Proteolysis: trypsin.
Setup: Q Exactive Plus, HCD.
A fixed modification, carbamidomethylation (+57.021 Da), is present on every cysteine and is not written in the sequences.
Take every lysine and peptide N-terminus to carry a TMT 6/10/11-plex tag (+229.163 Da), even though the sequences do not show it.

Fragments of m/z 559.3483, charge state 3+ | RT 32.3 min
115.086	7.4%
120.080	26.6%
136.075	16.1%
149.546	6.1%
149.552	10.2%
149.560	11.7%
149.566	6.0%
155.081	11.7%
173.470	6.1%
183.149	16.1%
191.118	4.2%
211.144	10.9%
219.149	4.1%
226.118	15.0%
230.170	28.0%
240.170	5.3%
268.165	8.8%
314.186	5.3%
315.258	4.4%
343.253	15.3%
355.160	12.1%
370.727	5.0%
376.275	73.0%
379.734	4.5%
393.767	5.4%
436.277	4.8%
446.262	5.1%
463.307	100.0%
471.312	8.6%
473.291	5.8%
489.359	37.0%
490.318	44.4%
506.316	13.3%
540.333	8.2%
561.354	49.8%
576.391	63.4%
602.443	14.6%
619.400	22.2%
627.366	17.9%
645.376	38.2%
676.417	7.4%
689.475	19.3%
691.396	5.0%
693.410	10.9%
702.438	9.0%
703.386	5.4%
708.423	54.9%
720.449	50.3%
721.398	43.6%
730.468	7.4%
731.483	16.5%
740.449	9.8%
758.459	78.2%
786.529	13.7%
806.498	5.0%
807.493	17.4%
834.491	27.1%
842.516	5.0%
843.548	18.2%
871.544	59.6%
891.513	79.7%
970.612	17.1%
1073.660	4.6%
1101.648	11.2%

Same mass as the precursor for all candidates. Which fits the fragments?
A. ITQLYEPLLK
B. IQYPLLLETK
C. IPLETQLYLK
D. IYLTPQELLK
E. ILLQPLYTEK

Candidate D: IYLTPQELLK. Looking at matched b and y ions, we get 4 for A, 3 for B, 3 for C, 8 for D and 2 for E.

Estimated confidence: 0.99
Labelled peaks: {"136.075": "immonium Y", "230.170": "tag ion", "315.258": "a1", "343.253": "b1", "355.160": "int PQE", "376.275": "y1", "489.359": "y2", "506.316": "b2", "602.443": "y3", "619.400": "b3", "702.438": "b4-H2O", "720.449": "b4", "731.483": "y4", "842.516": "y5-NH3"}